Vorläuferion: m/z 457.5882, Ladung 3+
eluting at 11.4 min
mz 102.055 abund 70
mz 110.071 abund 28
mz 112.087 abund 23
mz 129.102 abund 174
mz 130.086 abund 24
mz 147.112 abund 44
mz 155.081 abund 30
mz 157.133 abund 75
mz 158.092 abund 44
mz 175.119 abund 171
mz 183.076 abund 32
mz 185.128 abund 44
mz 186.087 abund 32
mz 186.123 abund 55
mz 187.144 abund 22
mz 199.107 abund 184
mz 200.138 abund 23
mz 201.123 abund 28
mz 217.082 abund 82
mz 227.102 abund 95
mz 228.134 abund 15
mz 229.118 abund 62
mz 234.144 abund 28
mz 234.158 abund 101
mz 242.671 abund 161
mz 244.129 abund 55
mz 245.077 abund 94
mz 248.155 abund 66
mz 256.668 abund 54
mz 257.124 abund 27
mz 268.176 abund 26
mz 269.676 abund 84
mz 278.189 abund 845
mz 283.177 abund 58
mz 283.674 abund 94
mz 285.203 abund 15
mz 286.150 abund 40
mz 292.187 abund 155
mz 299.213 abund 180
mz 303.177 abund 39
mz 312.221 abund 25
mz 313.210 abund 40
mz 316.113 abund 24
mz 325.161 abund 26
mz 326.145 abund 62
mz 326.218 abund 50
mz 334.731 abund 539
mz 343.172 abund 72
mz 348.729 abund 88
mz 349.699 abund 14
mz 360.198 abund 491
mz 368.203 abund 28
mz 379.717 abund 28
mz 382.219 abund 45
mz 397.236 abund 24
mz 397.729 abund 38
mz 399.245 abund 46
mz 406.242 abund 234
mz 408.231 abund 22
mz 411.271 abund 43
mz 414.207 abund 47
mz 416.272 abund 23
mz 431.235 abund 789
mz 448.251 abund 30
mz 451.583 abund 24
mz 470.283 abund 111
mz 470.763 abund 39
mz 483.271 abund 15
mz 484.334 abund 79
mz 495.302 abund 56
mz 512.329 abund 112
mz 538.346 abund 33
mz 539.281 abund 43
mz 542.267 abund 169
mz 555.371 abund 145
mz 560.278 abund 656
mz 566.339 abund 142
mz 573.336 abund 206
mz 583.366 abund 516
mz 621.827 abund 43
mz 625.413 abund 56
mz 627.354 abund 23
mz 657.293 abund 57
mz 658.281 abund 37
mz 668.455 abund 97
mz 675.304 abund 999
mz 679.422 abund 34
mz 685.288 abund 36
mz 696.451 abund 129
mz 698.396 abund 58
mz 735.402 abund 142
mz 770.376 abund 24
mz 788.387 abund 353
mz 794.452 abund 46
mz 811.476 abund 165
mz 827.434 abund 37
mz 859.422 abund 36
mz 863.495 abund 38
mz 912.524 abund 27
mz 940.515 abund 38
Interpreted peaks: y1 +R at 175.119 | y2 +Q at 303.177 | y3 +G at 360.198 | y4 +A at 431.235 | y5 +E at 560.278 | y6 +D at 675.304 | y7 +L at 788.387 | y8 +A at 859.422 | y11++ +RNL at 621.827 | b2 +KR at 285.203 | b3 +N at 399.245 | b4 +L at 512.329 | b4++ at 256.668 | b5 +A at 583.366 | b5++ at 292.187 | b6 +L at 696.451 | b6++ at 348.729 | b7 +D at 811.476 | b7++ at 406.242 | b8 +E at 940.515 | b8++ at 470.763 | y1-NH3 at 158.092 | y2-NH3 at 286.150 | y3-NH3 at 343.172 | y4-NH3 at 414.207 | y5-H2O at 542.267 | y6-H2O at 657.293 | y6-NH3 at 658.281 | y7-H2O at 770.376 | b2-NH3 at 268.176 | b3-NH3 at 382.219 | b4-NH3 at 495.302 | b4-NH3++ at 248.155 | b5-NH3 at 566.339 | b5-NH3++ at 283.674 | b6-NH3 at 679.422 | b7-NH3 at 794.452 | b7-H2O++ at 397.236 | b7-NH3++ at 397.729 | a4 at 484.334 | a5 at 555.371 | a6 at 668.455 | a8 at 912.524 | precursor-H2O+++ at 451.583 | int. LA-CO at 157.133 | int. LA at 185.128 | int. GQ at 186.087 | int. NL-CO at 200.138 | int. LD-CO at 201.123 | int. DE-CO at 217.082 | int. NL at 228.134 | int. LD at 229.118 | int. DE at 245.077 | int. AGQ at 257.124 | int. DEA at 316.113 | immonium E at 102.055 | immonium R-NH3 at 112.087
Candidates:
1) KRNLALDEAGQR 99%
Elemental formula: C56H99N21O19; Monoisotopic mass: 1369.7426 Da; Error: +0.1 ppm; Explained intensity: 65%; Backbone bonds with an ion: 11 of 11; Order not fixed by the main ion series: none

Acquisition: Sample origin: Homo sapiens. The sample was digested using trypsin. The peptide ions were fragmented by HCD; the mass spectrometer was Q Exactive.